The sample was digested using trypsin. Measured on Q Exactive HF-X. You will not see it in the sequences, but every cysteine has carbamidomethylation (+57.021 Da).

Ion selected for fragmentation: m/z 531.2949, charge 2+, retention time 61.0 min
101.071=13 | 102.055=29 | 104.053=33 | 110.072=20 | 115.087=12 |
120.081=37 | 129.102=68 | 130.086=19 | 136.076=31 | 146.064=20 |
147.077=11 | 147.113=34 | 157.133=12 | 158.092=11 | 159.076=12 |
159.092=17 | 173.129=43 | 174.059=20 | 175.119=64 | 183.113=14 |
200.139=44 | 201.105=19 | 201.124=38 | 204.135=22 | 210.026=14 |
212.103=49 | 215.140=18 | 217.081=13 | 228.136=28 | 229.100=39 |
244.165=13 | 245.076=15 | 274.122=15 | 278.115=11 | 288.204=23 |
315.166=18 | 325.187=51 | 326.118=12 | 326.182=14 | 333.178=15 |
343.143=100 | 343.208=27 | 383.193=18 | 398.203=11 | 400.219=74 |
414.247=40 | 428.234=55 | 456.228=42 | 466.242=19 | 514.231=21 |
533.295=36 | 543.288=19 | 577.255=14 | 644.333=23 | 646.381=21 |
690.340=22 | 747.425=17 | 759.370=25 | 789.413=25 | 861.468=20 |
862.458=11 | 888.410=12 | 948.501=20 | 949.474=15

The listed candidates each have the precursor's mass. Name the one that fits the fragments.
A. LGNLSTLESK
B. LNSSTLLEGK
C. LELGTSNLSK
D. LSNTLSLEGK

D, namely LSNTLSLEGK.

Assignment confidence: almost certain
Peak labels: 102.055 -> imm. E, 129.102 -> y1-H2O, 130.086 -> y1-NH3, 147.113 -> y1, 173.129 -> a2, 183.113 -> b2-H2O, 201.124 -> b2, 204.135 -> y2, 315.166 -> b3, 333.178 -> y3, 398.203 -> b4-H2O, 466.242 -> y9-NH3++, 533.295 -> y5, 646.381 -> y6, 747.425 -> y7, 861.468 -> y8, 948.501 -> y9